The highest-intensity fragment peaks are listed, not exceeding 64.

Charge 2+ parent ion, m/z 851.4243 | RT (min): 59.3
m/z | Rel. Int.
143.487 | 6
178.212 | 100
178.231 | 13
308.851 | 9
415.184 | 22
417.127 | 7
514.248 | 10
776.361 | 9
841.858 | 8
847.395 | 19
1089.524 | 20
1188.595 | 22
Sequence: DLDAVVK[GG]ATQEENR
Match confidence: 0.90
Also possible: nothing close
PTMs: a diglycine remnant of ubiquitin on K7 | Matched intensity: 42% | Bond coverage: 5 of 13 | Organism: Homo sapiens | Neutral mass: 1700.834 Da
Matched peaks: 415.18 is b(4) | 514.25 is b(5) | 776.36 is y(6) | 847.40 is y(7) | 1089.52 is y(8) | 1188.60 is y(9)

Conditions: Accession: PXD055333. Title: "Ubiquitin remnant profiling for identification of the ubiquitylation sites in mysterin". organism=Homo sapiens. The sample: strain: HEK293T; material: cells; genotype: mysterin wild type overexpression; extract: K-ε-GG ubiquitin remnant peptide enrichment. Enzymatic digestion was performed using trypsin. The fragmentation method was HCD, and the measurements were made on Orbitrap Fusion Lumos.